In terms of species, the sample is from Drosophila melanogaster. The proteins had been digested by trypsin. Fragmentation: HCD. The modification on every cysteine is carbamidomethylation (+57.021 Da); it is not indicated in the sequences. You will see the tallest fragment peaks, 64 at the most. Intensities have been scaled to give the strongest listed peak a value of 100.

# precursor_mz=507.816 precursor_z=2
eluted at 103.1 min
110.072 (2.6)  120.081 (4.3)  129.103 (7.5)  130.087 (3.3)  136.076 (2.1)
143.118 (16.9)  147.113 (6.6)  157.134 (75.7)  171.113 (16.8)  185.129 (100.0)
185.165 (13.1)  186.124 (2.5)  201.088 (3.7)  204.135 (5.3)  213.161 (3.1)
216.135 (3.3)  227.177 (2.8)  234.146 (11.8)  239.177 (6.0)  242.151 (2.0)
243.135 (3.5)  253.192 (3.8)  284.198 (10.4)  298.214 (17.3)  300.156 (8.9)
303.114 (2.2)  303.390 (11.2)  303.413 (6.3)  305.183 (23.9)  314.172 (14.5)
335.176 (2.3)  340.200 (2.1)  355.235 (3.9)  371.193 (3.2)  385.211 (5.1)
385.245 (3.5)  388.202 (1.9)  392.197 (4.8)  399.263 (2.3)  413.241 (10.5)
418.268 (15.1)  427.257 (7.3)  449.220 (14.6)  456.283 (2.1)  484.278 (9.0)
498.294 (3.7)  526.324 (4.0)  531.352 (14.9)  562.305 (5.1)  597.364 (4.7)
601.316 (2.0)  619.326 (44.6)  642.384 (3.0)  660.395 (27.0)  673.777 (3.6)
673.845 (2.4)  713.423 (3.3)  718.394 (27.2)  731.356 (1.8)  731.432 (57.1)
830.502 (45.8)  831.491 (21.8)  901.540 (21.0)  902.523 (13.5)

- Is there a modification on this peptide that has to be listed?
  Modifications to report: none.

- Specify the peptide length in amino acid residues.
  Its length is 10 residues.

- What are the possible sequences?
  * LAVAELIASK	0.99

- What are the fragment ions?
  147.113 is y(1) | 234.146 is y(2) | 305.183 is y(3) | 418.268 is y(4) | 531.352 is y(5) | 660.395 is y(6) | 731.432 is y(7) | 830.502 is y(8) | 901.540 is y(9) | 185.129 is b(2) | 284.198 is b(3) | 355.235 is b(4) | 484.278 is b(5) | 597.364 is b(6) | 129.103 is y(1)-H2O | 130.087 is y(1)-NH3 | 216.135 is y(2)-H2O | 642.384 is y(6)-H2O | 713.423 is y(7)-H2O | 157.134 is a(2) | 456.283 is a(5) | 143.118 is internal-AV-CO | 171.113 is internal-AV | 201.088 is internal-AE | 227.177 is internal-LI | 242.151 is internal-AVA | 243.135 is internal-EL | 298.214 is internal-LIA | 300.156 is internal-VAE | 314.172 is internal-AEL | 371.193 is internal-AVAE | 385.245 is internal-LIAS | 413.241 is internal-VAEL | 427.257 is internal-AELI

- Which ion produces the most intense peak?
  That's b(2) at m/z 185.129, in other words the first 2 residues (LA), charge 1+.

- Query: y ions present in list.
  y1, y2, y3, y4, y5, y6, y7, y8 and y9.

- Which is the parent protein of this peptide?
  Delta(3,5)-Delta(2,4)-dienoyl-CoA isomerase, mitochondrial (Dmel\CG9577, Q9W5W8), residues 244 to 253.

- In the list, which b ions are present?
  b2, b3, b4, b5 and b6.